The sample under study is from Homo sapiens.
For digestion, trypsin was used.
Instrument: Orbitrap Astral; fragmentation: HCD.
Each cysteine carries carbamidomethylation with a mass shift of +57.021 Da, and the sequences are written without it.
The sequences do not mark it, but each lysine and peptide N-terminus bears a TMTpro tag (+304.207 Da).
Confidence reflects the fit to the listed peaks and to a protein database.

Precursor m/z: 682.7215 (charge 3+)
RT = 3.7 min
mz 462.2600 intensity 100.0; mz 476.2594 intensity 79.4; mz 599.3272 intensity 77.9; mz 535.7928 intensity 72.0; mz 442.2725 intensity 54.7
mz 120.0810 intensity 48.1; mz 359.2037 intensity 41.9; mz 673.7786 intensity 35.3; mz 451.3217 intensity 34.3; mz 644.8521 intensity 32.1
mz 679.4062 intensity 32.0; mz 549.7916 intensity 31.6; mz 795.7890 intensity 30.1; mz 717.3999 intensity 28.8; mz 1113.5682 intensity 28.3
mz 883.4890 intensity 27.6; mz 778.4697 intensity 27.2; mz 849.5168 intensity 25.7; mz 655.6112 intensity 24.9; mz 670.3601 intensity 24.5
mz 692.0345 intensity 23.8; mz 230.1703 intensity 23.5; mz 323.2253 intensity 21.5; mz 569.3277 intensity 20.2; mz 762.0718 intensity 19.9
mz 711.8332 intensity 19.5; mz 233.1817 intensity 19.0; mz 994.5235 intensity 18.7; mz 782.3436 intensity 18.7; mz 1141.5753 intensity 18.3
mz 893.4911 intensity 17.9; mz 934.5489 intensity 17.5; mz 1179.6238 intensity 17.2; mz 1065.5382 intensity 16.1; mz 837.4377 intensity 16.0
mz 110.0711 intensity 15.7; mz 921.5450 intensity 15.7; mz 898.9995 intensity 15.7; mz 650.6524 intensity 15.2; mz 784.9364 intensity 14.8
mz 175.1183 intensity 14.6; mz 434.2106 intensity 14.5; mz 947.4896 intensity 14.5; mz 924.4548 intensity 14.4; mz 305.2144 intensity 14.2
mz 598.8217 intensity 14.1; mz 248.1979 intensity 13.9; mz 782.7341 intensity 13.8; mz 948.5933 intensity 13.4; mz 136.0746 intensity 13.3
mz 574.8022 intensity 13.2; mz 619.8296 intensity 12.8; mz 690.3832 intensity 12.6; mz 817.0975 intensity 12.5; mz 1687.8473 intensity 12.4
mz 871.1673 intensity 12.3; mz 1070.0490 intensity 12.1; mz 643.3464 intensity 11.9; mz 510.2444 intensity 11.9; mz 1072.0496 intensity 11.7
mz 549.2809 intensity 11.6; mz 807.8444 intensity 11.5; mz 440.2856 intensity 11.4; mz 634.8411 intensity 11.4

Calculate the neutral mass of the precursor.
It comes to 2045.143 Da, via (m/z − 1.00728) × 3.

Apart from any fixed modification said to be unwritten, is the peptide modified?
No.

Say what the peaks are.
476.2594 b6++ | 599.3272 b8++ | 442.2725 b1 | 120.0810 immonium F | 359.2037 b4++ | 451.3217 y1 | 679.4062 y3 | 549.7916 b7++ | 717.3999 b4 | 778.4697 y4 | 849.5168 y5 | 1179.6238 b8-H2O | 110.0711 immonium H | 305.2144 tag ion | 948.5933 y6 | 634.8411 b9++

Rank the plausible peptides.
HFAGPHFVAVNNK (confident)

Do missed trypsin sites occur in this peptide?
No missed sites.

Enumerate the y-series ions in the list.
y1, y3, y4, y5 and y6.

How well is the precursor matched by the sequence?
The calculated value is m/z 682.7225, and the resulting error is -1.4 ppm.